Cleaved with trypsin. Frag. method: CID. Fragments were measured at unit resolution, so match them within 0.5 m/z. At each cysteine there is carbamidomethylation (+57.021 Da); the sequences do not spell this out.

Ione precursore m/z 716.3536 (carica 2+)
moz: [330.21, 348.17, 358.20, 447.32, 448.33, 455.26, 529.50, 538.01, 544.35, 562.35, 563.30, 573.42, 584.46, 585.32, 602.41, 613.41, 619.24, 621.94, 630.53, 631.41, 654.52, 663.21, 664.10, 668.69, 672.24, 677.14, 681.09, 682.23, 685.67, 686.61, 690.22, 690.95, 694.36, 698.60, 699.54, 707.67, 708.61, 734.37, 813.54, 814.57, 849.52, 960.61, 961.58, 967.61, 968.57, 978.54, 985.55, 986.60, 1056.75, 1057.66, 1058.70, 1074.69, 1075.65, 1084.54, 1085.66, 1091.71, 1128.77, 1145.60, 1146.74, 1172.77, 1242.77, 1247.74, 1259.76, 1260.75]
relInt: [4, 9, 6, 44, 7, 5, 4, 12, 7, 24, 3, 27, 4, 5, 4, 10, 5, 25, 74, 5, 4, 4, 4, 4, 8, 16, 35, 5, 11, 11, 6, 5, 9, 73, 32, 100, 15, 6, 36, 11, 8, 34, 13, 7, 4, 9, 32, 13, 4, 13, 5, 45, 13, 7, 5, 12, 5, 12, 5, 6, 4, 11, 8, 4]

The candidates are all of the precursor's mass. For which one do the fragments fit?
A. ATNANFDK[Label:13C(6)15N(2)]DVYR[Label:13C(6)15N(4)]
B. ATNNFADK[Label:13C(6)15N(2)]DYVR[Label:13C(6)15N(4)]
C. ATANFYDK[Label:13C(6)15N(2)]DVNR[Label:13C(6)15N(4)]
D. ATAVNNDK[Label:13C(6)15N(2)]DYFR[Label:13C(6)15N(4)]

Answer: A
Match counts for b and y ions: 19 for A, 13 for B, 8 for C and 5 for D.

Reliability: 99%
Marked peaks: 707.67 is p-H2O^2, 630.53 is y10^2, 698.60 is y5, 1074.69 is y8, 447.32 is y3, 813.54 is y6, 681.09 is y11^2, 960.61 is y7, 699.54 is y5 isotope, 985.55 is b9, 573.42 is y9^2, 562.35 is y4, 1075.65 is y8 isotope, 961.58 is y7 isotope, 1057.66 is y8-NH3, 986.60 is b9 isotope, 1145.60 is y9, 538.01 is y8^2, 1247.74 is b11, 814.57 is y6 isotope, 348.17 is y2, 1259.76 is y10, 1084.54 is b10, 448.33 is y3 isotope, 967.61 is b9-H2O, 544.35 is y4-H2O, 734.37 is b7, 358.20 is b4, 1058.70 is y8-NH3 isotope, 619.24 is b6, 1146.74 is y9 isotope, 455.26 is b5-NH3, 1085.66 is b10 isotope, 602.41 is b6-NH3, 1242.77 is y10-NH3, 1260.75 is y10 isotope, 563.30 is y4 isotope